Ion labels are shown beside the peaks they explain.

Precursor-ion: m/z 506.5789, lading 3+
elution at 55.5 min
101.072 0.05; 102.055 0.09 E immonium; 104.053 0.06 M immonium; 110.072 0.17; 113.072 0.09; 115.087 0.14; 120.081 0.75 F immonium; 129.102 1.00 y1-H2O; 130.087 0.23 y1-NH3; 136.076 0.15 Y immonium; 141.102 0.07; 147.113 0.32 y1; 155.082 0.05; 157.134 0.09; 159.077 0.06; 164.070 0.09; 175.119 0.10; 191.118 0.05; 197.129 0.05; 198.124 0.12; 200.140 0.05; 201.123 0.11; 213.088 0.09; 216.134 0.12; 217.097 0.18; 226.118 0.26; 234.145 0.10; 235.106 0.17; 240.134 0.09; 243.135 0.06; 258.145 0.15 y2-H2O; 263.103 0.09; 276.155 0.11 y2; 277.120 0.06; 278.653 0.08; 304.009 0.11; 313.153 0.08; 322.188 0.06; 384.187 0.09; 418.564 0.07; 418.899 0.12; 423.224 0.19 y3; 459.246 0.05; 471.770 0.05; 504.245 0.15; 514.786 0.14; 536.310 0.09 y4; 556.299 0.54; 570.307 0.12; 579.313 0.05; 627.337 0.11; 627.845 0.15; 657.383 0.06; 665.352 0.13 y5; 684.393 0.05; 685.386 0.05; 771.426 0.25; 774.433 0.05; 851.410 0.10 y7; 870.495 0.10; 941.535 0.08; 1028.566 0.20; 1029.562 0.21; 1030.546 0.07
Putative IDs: {"VKEYM(+15.99)GEEIFEK": "confident"}
Modifications: oxidation on M5 | Precursor mass error: +1.9 ppm

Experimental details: The material is from Helicobacter cinaedi CCUG 18818 = ATCC BAA-847. Conditions of this sample: strain: ATCC BAA-847. Digestion enzyme: trypsin. The mass spectrometer was Q Exactive HF.